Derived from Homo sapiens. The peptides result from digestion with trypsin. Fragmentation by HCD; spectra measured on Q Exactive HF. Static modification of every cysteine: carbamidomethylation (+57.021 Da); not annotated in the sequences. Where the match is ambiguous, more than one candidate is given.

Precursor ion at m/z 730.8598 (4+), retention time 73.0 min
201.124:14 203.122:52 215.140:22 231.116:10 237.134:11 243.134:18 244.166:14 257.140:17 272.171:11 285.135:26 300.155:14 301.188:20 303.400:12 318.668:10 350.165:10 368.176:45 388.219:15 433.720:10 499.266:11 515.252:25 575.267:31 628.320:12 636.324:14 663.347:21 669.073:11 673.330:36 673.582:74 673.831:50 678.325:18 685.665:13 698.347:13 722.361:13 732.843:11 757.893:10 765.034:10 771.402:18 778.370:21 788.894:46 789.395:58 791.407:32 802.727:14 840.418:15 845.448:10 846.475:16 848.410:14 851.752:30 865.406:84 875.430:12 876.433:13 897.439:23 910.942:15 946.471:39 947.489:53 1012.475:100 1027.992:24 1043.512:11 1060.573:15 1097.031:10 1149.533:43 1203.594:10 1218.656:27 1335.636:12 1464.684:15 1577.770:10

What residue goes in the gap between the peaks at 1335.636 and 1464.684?
Peak-to-peak difference 129.048; matches glutamate (E), residue mass 129.043.

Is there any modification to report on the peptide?
No modifications to list.

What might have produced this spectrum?
MVHFLTHYADKIESVHFSDQFSGPK
Confidence: very strong

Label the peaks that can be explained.
203.122: a2
215.140: internal LT
231.116: b2
237.134: internal VH
243.134: internal IE
244.166: y2
257.140: internal HF-CO
285.135: internal HF
301.188: y3
350.165: b3-H2O
368.176: b3
388.219: y4
433.720: b7^2
499.266: internal HFLT
515.252: b4
575.267: y10^2
628.320: b5
663.347: y6
673.330: y23^4
673.582: y23^4 M+1
673.831: y23^4 M+2
685.665: y18^3
732.843: y13^2
765.034: y20^3
778.370: y7
789.395: y14^2
802.727: y21^3
851.752: y22^3
865.406: y8
897.439: y23^3
910.942: y16^2
946.471: y17^2
1012.475: y9
1027.992: y18^2
1149.533: y10
1203.594: y21^2
1335.636: y12
1464.684: y13
1577.770: y14